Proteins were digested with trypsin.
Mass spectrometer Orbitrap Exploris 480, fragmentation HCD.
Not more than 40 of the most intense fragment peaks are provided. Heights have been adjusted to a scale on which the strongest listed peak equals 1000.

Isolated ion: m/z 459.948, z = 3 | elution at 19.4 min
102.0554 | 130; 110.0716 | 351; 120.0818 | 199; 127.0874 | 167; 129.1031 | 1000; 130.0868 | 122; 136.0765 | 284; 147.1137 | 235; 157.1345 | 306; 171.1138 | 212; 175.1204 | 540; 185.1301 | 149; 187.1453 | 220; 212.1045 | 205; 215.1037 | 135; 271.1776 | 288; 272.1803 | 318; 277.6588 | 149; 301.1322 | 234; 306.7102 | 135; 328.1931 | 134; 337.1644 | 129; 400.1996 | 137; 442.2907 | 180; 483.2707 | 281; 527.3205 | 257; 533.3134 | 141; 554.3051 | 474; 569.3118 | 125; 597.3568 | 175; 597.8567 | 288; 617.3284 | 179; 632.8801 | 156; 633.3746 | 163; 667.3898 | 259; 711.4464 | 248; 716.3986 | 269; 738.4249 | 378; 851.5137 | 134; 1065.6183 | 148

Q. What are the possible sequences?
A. IAKDVLALAHQAK
Confidence in the match: 99%

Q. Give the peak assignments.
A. y(1)-H2O (129.1031); y(5) (554.3051); y(7) (738.4249); imm. H (110.0716); a(2) (157.1345); y(4) (483.2707); y(6) (667.3898); b(5) (527.3205); b(7) (711.4464); y(1) (147.1137); y(11)++ (597.3568); y(12)++ (632.8801); b(2) (185.1301); y(5)++ (277.6588); y(10) (1065.6183); y(10)++ (533.3134); internal-DV (215.1037); y(8) (851.5137); internal-AHQ (337.1644); y(1)-NH3 (130.0868)

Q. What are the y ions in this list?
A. y1, y4, y5, y6, y7, y8, y10, y11 and y12.

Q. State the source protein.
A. Chemotaxis protein (C3Y92_13255, A0A4P6HLV4, Solidesulfovibrio carbinolicus), residues 52 to 64.

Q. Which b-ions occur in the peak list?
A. b2, b5 and b7.